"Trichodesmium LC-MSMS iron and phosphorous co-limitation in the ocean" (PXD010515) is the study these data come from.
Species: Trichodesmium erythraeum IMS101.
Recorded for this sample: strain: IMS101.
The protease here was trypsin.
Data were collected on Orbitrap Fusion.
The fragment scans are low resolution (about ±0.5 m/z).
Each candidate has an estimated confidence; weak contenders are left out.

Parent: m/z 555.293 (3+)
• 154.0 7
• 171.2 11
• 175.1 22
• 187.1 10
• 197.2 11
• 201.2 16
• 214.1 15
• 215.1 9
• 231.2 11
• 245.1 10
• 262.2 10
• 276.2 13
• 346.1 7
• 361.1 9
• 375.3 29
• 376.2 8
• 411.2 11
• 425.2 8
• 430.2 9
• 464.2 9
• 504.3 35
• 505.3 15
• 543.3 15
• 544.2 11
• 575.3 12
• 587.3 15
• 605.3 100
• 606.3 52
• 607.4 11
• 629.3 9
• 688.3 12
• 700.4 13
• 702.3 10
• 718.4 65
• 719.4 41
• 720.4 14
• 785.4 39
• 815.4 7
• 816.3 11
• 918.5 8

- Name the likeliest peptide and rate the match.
  VNFQAGESILTEISR
Conf.: 0.99

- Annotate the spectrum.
  175.1 = y1 +R | 262.2 = y2 +S | 375.3 = y3 +I | 504.3 = y4 +E | 605.3 = y5 +T | 718.4 = y6 +L | 918.5 = y8 +SI | 214.1 = b2 +VN | 361.1 = b3 +F | 702.3 = b13^2 | 587.3 = y5-H2O | 700.4 = y6-H2O | 543.3 = b5-NH3 | 815.4 = b8-H2O | 245.1 = y2-NH3 or b4^2 | 376.2 = y3 iso1 | 505.3 = y4 iso1 | 606.3 = y5 iso1

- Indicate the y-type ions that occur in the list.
  y1, y2, y3, y4, y5, y6 and y8.

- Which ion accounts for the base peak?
  The annotation at m/z 605.3 is y5, which stands for the last 5 residues (TEISR), charge 1+.

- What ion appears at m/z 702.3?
  You are looking at b13^2 at m/z 702.3, which corresponds to the first 13 residues (VNFQAGESILTEI), charge 2+.

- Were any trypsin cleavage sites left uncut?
  No.